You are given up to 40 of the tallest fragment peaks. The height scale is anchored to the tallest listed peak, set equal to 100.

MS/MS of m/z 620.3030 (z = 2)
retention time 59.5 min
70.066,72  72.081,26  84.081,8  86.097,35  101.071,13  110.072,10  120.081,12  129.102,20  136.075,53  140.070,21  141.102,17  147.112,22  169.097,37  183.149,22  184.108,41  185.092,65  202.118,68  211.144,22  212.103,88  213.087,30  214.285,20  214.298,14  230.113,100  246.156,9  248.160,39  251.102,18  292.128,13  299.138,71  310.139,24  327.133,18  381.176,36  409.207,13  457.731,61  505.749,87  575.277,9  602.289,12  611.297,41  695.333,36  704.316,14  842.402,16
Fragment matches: 70.066 = Imm-P | 84.081 = Imm-K-NH3 | 101.071 = a1 | 120.081 = Imm-F | 129.102 = y1-H2O | 141.102 = PA-CO internal | 147.112 = y1 | 169.097 = PA internal | 202.118 = a2 | 212.103 = b2-H2O | 213.087 = b2-NH3 | 230.113 = b2 | 248.160 = y2 | 310.139 = b3-NH3 | 381.176 = b4-NH3 | 505.749 = y9²⁺ | 602.289 = b6 | 611.297 = prec-H2O²⁺ | 695.333 = y6 | 842.402 = y7
First choice: QTPAFGNFETK (confidence 99%)
Formula: C56H82N14O18 | Calculated mass: 1238.5932 Da | Precursor error: -1.4 ppm | Explained intensity: 58% | Backbone bonds with an ion: 6 of 10 | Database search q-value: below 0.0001 | Protein match: acetyl-CoA C-acetyltransferase (CNAG_02918, J9VME3) | Residues: 146-156

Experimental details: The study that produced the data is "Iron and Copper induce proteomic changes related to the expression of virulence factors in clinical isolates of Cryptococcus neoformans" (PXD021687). The material is from Cryptococcus neoformans VNI. Conditions of this sample: strain: clinical isolate 2807 (VNI); material: cytoplasmic protein extract of yeast cells; medium: minimal medium. Cleavage enzyme: trypsin. The data come from Q Exactive HF.